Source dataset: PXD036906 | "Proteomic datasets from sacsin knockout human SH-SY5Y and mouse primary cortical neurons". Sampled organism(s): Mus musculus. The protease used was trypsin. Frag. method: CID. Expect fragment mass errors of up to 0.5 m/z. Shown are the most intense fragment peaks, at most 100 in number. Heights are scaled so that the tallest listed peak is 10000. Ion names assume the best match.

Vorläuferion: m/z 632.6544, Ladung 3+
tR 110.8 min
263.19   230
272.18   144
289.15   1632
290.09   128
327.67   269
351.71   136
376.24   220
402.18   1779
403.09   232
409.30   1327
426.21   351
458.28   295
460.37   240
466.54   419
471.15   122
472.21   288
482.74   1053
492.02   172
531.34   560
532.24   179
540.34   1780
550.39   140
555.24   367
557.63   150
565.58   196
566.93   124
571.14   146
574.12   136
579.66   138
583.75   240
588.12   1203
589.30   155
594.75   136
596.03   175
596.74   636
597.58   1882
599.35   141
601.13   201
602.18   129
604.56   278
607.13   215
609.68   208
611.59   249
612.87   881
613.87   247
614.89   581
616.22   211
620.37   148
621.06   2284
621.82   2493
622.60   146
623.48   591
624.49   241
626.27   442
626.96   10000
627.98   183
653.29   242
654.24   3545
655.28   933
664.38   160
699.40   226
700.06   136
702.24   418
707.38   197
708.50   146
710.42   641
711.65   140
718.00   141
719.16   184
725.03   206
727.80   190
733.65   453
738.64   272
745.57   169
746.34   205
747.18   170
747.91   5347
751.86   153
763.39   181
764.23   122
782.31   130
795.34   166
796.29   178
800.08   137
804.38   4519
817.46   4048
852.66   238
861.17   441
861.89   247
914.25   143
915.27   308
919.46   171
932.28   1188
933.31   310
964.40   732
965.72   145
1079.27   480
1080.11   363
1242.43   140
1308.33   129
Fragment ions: y2 = 289.15; y3 = 402.18; y4 = 588.12; y5 = 702.24; y6^2 = 409.30; y7 = 932.28; y7^2 = 466.54; y9^2 = 621.82; b3 = 555.24; b4 = 654.24; b6 = 964.40; b6^2 = 482.74; b8^2 = 597.58; b10^2 = 747.91; b11^2 = 804.38; y9-H2O^2 = 612.87; y8^2 or b7^2 = 540.34; b5 or y6 = 817.46; prec-H2O^3 = 626.96; y3+i = 403.09; y4+i = 589.30; b4+i = 655.28; y7+i = 933.31
Putative peptide: (tmt)-IDPVYFDDNWLNR (99%)
Mods: a TMT 6/10/11-plex tag on the N-terminus; Formula: C85[13C]4H127N20[15N]O25; Monoisotopic mass: 1894.9417 Da; Precursor mass error: -0.1 ppm; Bonds covered: 8 of 12; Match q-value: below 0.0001; Protein: Protein Hook homolog 3 (Hook3, Q8BUK6); Taxon: Mus musculus